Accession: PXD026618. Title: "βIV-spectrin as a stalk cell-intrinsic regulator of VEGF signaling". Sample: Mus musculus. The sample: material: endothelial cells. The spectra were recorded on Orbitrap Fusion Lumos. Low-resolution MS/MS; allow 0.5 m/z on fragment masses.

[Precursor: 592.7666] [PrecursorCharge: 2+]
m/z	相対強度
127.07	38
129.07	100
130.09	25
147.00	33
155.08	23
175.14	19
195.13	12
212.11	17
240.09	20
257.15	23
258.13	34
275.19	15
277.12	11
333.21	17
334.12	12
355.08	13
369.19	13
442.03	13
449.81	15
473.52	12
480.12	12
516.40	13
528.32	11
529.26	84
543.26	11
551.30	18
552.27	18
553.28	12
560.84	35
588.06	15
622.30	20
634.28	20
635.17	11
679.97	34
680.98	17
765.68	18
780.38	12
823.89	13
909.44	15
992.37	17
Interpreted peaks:
147.00	y1 +K
275.19	y2 +Q
551.30	y4 +FE
780.38	y6 +ND
909.44	y7 +E
634.28	b5
129.07	y1-H2O
257.15	y2-H2O
258.13	b2-H2O
Proposed sequence: KM[Oxidation]ENDFEQK
Confidence: 99%
Runners-up: none close
Modifications: oxidation on M2
Molecular formula: C49H77N13O19S
Monoisotopic mass: 1183.5179 Da
Mass error: +0.6 ppm
Intensity explained: 31%
Organism: Mus musculus
Measured neutral mass: 1183.519 Da